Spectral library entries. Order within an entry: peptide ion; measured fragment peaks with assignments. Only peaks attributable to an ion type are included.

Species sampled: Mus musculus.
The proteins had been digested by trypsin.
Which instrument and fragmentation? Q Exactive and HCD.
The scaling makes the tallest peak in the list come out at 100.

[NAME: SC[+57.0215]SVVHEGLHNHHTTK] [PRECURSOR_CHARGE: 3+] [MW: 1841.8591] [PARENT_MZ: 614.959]
m/z	RA (%)	annotation
129.102	29	y1-H2O
130.086	24	y1-NH3
147.112	38	y1
187.107	25	int. SV
220.074	33	a2
237.134	25	int. VH
239.113	29	int. HT
248.069	88	b2
248.160	38	y2
267.107	22	int. HE
317.091	62	b3-H2O
335.101	37	b3
349.207	33	y3
366.176	20	int. VHE
416.159	28	b4-H2O
423.234	24	int. SVVH
468.255	26	y4-H2O
486.266	31	y4
646.816	29	y11-H2O 2+
655.819	100	y11 2+
705.351	57	y12 2+
737.367	32	y6
789.398	27	y14-H2O 2+
789.895	33	y14-NH3 2+
798.404	76	y14 2+
874.424	33	y7
1044.531	38	y9
1173.572	21	y10
1174.575	22	y10 isotope
Probability correct: 99%